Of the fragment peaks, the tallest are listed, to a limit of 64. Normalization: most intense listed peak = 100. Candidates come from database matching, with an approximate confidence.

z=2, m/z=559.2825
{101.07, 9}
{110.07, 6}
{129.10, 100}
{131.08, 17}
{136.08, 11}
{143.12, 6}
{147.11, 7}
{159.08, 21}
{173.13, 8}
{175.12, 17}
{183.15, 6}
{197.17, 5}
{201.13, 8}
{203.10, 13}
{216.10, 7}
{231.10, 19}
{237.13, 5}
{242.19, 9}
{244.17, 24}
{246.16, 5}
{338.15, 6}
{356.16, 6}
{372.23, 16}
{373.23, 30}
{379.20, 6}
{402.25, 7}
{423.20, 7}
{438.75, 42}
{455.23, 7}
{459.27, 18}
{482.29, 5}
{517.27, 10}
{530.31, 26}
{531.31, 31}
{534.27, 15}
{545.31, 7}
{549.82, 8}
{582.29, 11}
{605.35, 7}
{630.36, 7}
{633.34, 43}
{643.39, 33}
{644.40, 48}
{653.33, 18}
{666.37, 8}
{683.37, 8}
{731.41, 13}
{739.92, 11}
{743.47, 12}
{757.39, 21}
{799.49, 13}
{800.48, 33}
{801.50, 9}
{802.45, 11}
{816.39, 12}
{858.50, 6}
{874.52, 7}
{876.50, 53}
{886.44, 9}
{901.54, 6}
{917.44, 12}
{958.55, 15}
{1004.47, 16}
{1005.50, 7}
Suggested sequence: ISTYASYGQK
Confidence in the match: fairly confident
Mods: none
Molecular formula: C50H76N12O17
Monoisotopic mass: 1116.5451 Da
Precursor error: +4.7 ppm
Explained intensity: 21%
Bond coverage: 6 of 9
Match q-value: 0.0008
Source protein: YeeE/YedE family protein (DEACI_1010, A0A8S0XVK9)
Protein positions: 38-47
Neutral mass: 1116.550 Da
Interpreted peaks: Q immonium = 101.07, y1-H2O = 129.10, Y immonium = 136.08, y1 = 147.11, a2 = 173.13, b2 = 201.13, y5 = 582.29, y6 = 653.33, y7 = 816.39, y8 = 917.44, y9 = 1004.47

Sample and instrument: Sample organism: Acididesulfobacillus acetoxydans. The sample: strain: DSM 29876; material: cells; medium: anoxic basal medium with glycerol and yeast extract; time: mid-exponential phase; treatment: nitrate as electron acceptor (20 mM nitrate). Proteolytic enzyme: trypsin. Fragmentation by HCD; spectra measured on Orbitrap Exploris 480.